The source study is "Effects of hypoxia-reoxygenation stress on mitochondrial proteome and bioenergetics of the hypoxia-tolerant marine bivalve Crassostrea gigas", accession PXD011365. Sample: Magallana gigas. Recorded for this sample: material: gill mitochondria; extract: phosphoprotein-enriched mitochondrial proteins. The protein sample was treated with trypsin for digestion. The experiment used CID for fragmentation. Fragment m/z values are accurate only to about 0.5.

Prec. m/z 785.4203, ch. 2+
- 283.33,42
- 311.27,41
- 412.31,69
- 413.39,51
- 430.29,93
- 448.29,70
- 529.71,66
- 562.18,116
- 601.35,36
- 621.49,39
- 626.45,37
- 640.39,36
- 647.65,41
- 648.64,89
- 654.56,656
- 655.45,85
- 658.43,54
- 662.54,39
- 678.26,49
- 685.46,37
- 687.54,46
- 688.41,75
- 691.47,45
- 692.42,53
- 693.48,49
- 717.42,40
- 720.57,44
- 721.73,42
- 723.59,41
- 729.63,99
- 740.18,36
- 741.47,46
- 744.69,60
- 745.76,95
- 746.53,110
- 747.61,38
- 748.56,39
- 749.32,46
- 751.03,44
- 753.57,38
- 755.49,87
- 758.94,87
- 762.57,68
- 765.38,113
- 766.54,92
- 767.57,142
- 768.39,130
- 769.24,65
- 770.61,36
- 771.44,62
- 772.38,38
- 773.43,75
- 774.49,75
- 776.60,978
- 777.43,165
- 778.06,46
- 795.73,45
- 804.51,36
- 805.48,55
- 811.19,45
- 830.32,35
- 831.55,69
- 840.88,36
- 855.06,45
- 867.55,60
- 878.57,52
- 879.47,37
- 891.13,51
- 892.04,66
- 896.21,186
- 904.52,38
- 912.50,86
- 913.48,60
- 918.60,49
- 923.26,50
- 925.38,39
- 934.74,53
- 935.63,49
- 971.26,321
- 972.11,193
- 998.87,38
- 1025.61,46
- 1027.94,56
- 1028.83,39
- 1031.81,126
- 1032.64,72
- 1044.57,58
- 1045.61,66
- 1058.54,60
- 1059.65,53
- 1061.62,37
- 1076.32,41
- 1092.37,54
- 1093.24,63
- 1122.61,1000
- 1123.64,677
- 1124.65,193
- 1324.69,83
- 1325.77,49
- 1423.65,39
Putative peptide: FDGKPLFVQYEVK
Reliability: confident
Theoretical neutral mass: 1568.8239 Da; Bond coverage: 8 of 12; Order taken from the database: F1-D2, G3-K4, Q9-E11
Ions assigned: 430.29: b4-H2O, 448.29: b4, 562.18: y9²⁺, 640.39: b6-H2O, 654.56: y11²⁺, 658.43: b6, 765.38: y6, 776.60: precursor-H2O²⁺, 805.48: b7, 904.52: b8, 912.50: y7, 913.48: y7 iso1, 1025.61: y8, 1122.61: y9, 1123.64: y9 iso1, 1324.69: b11, 1325.77: b11 iso1, 1423.65: b12